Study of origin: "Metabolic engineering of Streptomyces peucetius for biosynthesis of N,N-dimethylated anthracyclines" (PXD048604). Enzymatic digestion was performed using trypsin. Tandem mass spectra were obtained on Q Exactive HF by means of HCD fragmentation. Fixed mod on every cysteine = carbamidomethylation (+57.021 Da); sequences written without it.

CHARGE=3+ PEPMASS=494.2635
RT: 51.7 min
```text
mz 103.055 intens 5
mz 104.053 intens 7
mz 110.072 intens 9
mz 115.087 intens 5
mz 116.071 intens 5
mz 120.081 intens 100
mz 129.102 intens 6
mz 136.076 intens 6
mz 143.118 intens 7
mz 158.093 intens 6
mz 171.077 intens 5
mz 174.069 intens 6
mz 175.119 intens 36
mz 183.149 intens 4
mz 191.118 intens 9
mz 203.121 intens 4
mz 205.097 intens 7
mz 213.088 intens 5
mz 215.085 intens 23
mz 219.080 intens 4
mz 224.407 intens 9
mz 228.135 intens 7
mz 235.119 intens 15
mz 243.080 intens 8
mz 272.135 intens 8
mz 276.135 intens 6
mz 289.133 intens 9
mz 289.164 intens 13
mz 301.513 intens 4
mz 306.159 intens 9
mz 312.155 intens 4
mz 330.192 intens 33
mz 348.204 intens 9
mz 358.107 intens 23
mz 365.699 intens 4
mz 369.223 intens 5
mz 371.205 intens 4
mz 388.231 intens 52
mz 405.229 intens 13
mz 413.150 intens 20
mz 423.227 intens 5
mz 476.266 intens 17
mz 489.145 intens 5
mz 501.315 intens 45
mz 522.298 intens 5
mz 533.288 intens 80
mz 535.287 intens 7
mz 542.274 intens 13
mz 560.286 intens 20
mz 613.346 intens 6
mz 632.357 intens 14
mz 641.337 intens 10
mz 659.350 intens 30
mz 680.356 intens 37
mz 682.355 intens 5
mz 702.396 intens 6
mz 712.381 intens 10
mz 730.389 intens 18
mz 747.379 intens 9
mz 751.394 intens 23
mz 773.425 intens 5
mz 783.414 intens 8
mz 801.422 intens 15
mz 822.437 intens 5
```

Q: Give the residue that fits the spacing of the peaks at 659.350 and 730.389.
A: Delta = 71.039; match: alanine (A) (residue mass 71.037).

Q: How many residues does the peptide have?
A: The peptide is 14 residues long.

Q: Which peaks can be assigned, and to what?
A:
| m/z | ion |
|---|---|
| 175.119 | y1 |
| 306.159 | y2 |
| 405.229 | y3 |
| 203.121 | y3^2 |
| 476.266 | y4 |
| 533.288 | y5 |
| 680.356 | y6 |
| 751.394 | y7 |
| 822.437 | y8 |
| 235.119 | b2 |
| 348.204 | b3 |
| 560.286 | b5 |
| 659.350 | b6 |
| 730.389 | b7 |
| 365.699 | b7^2 |
| 801.422 | b8 |
| 158.093 | y1-NH3 |
| 289.133 | y2-NH3 |
| 330.192 | b3-H2O |
| 542.274 | b5-H2O |
| 641.337 | b6-H2O |
| 712.381 | b7-H2O |
| 783.414 | b8-H2O |
| 702.396 | a7 |
| 205.097 | int FG |
| 213.088 | int PD |
| 228.135 | int GAV |
| 276.135 | int AFG |
| 312.155 | int PDV |
| 423.227 | int PLPD |
| 104.053 | immonium M |
| 110.072 | immonium H |
| 120.081 | immonium F |

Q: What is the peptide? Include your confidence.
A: HPLPDVAAFGAVMR
Chance of being right: 99%

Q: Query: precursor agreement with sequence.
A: The calculated m/z is 494.2625, so the error is +2.0 ppm.